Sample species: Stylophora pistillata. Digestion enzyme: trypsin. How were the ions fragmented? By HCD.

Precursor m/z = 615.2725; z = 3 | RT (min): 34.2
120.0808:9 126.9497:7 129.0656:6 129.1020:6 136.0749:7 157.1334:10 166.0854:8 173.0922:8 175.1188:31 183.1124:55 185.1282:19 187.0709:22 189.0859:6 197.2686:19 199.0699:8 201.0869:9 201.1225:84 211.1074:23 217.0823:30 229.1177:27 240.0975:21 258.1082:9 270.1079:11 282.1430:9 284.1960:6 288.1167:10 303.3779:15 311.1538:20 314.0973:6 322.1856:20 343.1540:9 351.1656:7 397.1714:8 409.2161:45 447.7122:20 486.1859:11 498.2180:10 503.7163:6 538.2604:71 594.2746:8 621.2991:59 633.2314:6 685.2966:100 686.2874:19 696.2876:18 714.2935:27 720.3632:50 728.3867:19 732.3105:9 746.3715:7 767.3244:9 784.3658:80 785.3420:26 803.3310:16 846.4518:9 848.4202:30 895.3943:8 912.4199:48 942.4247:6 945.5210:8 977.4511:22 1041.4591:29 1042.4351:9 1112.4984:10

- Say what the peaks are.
  175.1188 y1 +R, 322.1856 y2 +F, 409.2161 y3 +S, 538.2604 y4 +E, 685.2966 y5 +M[+15.9949], 343.1540 y5^2, 784.3658 y6 +V, 912.4199 y7 +Q, 1041.4591 y8 +E, 1112.4984 y9 +A, 229.1177 b2 +EV, 732.3105 b7, 803.3310 b8 +A, 621.2991 y5-CH4SO, 311.1538 y5-CH4SO^2, 720.3632 y6-CH4SO, 767.3244 y6-NH3, 848.4202 y7-CH4SO, 895.3943 y7-NH3, 447.7122 y7-H2O^2, 211.1074 b2-H2O, 282.1430 b3-H2O, 397.1714 b4-H2O, 498.2180 b5-H2O, 714.2935 b7-H2O, 785.3420 b8-H2O, 1042.4351 b10-H2O, 201.1225 a2, 173.0922 internal-TA, 187.0709 internal-AD, 189.0859 internal-DT-CO, 199.0699 internal-DT-H2O, 201.0869 internal-AE, 217.0823 internal-DT, 240.0975 internal-EQ-H2O, 258.1082 internal-EQ, 270.1079 internal-ADT-H2O, 288.1167 internal-ADT, 120.0808 imm F

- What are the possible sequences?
  EVADTDTAEQVM[+15.9949]ESFR
Reliability: high, 99%

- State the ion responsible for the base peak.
  The ion y5 accounts for m/z 685.2966: the last 5 residues (MESFR), charge 1+.